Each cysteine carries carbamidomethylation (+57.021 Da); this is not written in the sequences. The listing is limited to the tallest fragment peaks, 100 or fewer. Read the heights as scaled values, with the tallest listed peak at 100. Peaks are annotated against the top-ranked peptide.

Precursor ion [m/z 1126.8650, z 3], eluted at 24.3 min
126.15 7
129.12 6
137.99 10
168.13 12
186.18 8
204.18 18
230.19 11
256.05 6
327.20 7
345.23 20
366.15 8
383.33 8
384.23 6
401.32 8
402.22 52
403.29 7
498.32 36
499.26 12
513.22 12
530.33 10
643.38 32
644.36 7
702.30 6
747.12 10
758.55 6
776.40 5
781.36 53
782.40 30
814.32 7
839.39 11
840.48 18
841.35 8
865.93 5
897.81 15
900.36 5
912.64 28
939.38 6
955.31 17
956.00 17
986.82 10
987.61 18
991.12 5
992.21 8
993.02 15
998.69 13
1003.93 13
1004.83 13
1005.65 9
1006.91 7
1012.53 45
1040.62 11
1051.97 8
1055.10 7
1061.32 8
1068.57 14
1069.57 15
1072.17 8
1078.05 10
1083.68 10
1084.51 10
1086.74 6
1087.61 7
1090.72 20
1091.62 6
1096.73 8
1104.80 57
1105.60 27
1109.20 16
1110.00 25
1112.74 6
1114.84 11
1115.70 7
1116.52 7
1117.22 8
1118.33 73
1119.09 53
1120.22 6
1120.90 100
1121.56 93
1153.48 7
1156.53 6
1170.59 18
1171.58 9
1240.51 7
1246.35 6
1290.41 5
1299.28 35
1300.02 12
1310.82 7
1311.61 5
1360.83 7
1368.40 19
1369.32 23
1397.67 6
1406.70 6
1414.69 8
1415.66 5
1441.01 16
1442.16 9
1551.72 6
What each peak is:
345.23,y3+ +PTK
402.22,y4+ +G
530.33,y5+ +Q
643.38,y6+ +I
758.55,y7+ +D
1170.59,y11+
1051.97,y21++
1299.28,y26++
1441.01,y29++ +PAD
383.33,b3+ +LLR
498.32,b4+ +D
781.36,b7+ +PAD
939.38,b9+ +AS
1068.57,b10+ +E
1040.62,b20++
1104.80,b22++ +GA
1246.35,b25++ +PGE
1310.82,b26++ +E
1368.40,b27++ +D
1078.05,b32+++
129.12,y1-H2O+
230.19,y2-H2O+
327.20,y3-H2O+
513.22,y5-NH3+
1121.56,b11-H2O+
1551.72,a15+
747.12,b14++ or y22+++
986.82,y20++ or b29-H2O+++
1120.90,precursor-H2O+++
403.29,y4+ isotope
499.26,b4+ isotope
644.36,y6+ isotope
782.40,b7+ isotope
1171.58,y11+ isotope
Sequences that fit:
1. LLRDPADASEAHESSSRGEAGAPGEEDIQGPTK isolated at M+1 (45%)
2. LLRDPADASEAHESSSR[+0.9840]GEAGAPGEEDIQGPTK (10%)
Deamidation and a 13C precursor both add about 1 Da.

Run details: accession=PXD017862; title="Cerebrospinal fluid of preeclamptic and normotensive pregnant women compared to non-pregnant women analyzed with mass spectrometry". The sample was taken from Homo sapiens. Experimental condition: material: cerebrospinal fluid; clinical group: non-pregnant. The sample was digested using trypsin. Data were collected with HCD fragmentation on Orbitrap Fusion Lumos. Fragment m/z values are accurate only to about 0.5.